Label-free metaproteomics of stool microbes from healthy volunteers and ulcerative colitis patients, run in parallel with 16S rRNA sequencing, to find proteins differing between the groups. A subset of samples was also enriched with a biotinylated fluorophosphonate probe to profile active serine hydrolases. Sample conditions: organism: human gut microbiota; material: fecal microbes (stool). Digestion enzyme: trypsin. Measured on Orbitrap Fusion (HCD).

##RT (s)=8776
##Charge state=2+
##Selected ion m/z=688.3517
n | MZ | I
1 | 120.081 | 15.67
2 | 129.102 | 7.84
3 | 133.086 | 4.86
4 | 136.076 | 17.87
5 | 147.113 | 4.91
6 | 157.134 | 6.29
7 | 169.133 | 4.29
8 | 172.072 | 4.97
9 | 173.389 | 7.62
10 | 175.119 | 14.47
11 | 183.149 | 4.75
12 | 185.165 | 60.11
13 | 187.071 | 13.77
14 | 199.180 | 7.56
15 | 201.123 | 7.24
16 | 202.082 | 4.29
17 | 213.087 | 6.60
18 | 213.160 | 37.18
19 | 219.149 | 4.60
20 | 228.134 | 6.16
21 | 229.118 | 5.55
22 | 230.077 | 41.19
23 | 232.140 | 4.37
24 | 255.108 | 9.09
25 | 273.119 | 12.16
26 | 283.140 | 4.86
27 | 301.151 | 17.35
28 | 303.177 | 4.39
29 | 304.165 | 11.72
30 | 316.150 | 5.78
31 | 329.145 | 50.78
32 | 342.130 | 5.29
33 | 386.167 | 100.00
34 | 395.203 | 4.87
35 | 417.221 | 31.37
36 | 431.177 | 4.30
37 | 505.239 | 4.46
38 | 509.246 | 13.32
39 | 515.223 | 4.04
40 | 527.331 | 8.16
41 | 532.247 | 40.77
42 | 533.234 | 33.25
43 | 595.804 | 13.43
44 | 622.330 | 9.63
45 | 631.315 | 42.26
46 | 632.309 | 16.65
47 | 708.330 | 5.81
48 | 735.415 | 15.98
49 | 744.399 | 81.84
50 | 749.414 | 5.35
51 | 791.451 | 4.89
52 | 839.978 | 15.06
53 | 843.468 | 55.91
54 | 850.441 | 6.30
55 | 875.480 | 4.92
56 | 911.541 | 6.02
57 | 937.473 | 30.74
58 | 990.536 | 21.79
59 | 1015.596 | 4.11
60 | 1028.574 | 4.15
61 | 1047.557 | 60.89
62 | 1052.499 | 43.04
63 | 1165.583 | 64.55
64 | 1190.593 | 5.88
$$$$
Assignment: (+43.01)-GEVGFVLVDNQR (confidence 90%)
Chemical formula: C59H94N18O20
Intensity explained: 65%
Cleavages seen: 10 of 11
Neutral mass: 1374.689 Da
Residues the ladder does not order: G1-E2
Annotation: Imm-F at 120.081; y(1) at 175.119; int(VL-CO) at 185.165; int(EV-CO) at 201.123; a(2) at 202.082; int(VL) at 213.160; int(EV) at 229.118; b(2) at 230.077; a(3) at 301.151; y(2) at 303.177; int(VGF) at 304.165; b(3) at 329.145; b(4) at 386.167; y(3) at 417.221; a(5) at 505.239; b(5)-H2O at 515.223; y(4) at 532.247; b(5) at 533.234; y(5) at 631.315; b(6) at 632.309; y(6) at 744.399; y(7) at 843.468; y(8) at 990.536; y(9) at 1047.557